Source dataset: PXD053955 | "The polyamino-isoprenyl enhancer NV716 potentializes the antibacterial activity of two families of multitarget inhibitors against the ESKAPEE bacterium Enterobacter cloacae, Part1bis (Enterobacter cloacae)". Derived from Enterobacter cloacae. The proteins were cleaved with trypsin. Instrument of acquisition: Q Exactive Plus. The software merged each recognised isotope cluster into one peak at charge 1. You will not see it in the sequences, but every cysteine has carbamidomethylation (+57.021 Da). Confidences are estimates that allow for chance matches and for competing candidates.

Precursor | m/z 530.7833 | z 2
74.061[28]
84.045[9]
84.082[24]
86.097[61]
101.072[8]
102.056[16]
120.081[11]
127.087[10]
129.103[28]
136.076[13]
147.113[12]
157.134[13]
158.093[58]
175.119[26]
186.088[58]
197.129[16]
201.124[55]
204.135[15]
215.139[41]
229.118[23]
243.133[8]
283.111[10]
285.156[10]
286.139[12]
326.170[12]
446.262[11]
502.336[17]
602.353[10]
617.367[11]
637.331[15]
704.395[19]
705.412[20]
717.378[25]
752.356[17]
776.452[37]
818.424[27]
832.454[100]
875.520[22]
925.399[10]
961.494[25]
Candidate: VEGASDITLR (high)
Mods: none; Monoisotopic mass: 1059.5560 Da; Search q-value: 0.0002; Protein: Sucrose-6-phosphate hydrolase (HWQ14_16160, A0A7H8UGU3); Position in protein: 449-458; Taxon: Enterobacter cloacae; Order not shown by the fragments: I7-L9
Assignments:
74.061[28] "imm(T)"
84.045[9] "imm(E-H2O)"
84.082[24] "none"
86.097[61] "imm(L/I)"
101.072[8] "none"
102.056[16] "imm(E)"
120.081[11] "none"
127.087[10] "none"
129.103[28] "none"
136.076[13] "none"
147.113[12] "none"
157.134[13] "none"
158.093[58] "y1-NH3"
175.119[26] "y1"
186.088[58] "none"
197.129[16] "internal-IT-H2O"
201.124[55] "a2"
204.135[15] "none"
215.139[41] "internal-IT"
229.118[23] "b2"
243.133[8] "none"
283.111[10] "none"
285.156[10] "none"
286.139[12] "b3"
326.170[12] "none"
446.262[11] "none"
502.336[17] "y4"
602.353[10] "none"
617.367[11] "y5"
637.331[15] "none"
704.395[19] "y6"
705.412[20] "none"
717.378[25] "none"
752.356[17] "none"
776.452[37] "none"
818.424[27] "none"
832.454[100] "y8"
875.520[22] "none"
925.399[10] "none"
961.494[25] "y9"